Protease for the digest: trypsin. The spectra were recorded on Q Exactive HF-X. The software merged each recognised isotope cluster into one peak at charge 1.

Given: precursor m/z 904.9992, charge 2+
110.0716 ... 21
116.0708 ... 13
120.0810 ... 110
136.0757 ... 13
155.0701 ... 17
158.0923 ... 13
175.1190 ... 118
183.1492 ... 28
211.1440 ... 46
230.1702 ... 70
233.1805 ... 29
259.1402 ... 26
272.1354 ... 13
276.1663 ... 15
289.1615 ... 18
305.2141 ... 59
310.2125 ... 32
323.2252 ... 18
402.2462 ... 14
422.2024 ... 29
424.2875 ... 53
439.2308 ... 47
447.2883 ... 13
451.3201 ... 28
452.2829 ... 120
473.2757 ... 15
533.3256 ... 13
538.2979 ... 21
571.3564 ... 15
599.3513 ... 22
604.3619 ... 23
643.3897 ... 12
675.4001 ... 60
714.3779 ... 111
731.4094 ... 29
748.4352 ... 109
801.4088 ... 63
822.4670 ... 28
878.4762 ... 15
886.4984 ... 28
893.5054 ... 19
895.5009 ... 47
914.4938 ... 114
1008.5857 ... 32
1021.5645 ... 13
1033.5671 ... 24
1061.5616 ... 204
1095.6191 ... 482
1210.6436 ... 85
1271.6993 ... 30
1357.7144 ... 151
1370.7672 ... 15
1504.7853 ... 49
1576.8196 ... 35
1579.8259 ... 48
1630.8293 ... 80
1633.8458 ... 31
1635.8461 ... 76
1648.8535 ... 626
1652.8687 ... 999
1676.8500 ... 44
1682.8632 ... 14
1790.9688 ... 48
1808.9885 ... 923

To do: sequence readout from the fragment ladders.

The 2+ precursor ion, m/z 904.9992, has neutral mass 1807.984 Da.

Reading from the C-terminal end, the y series starts at water plus a proton (19.018):
y1 175.1190: +156.1012 = R
y2 276.1663: +101.0473 = T
y3 439.2308: +163.0645 = Y
y4 538.2979: +99.0671 = V
y6 748.4352: +210.1373 = a gap that may be L/I + P (this step gives no order)
y7 895.5009: +147.0657 = F
y8 1008.5857: +113.0848 = L/I
y9 1095.6191: +87.0334 = S
y10 1210.6436: +115.0245 = D
y11 1357.7144: +147.0708 = F
MH+ - last y ion: 451.28 = F with the terminal +304.21

The b ions, taken from the N-terminus, build up from a proton (1.007):
b1 452.2829: +451.2756 = F with the terminal +304.21
b2 599.3513: +147.0684 = F
b3 714.3779: +115.0266 = D
b4 801.4088: +87.0309 = S
b5 914.4938: +113.0850 = L/I
b6 1061.5616: +147.0678 = F
b8 1271.6993: +210.1377 = a gap that may be L/I + P (this step gives no order)
b9 1370.7672: +99.0679 = V
The gap from the last b ion to the whole peptide (MH+, less water) is 420.21, which corresponds to a gap (residues unknown)

That gives (tmtpro)-FFDSLF{210.1377}VYTR; these steps do not settle the rest. L is written for L/I.

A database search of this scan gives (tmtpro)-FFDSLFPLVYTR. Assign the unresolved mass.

210.1377 = PL (calculated 210.137)
The peptide's calculated mass is 1807.983 Da.

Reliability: 0.99
Identified fragments:
1808.9885,prec
1095.6191,y9
1061.5616,b6
1357.7144,y11
452.2829,b1
175.1190,y1
914.4938,b5
714.3779,b3
120.0810,immonium F
748.4352,y6
1210.6436,y10
801.4088,b4
305.2141,tag ion
424.2875,a1
895.5009,y7
439.2308,y3
1008.5857,y8
310.2125,internal PLV
1271.6993,b8
422.2024,y3-NH3
731.4094,y6-NH3
886.4984,a5
259.1402,y2-NH3
1033.5671,a6
599.3513,b2
538.2979,y4
571.3564,a2
878.4762,y7-NH3
473.2757,internal PLVY
276.1663,y2
1370.7672,b9
136.0757,immonium Y
158.0923,y1-NH3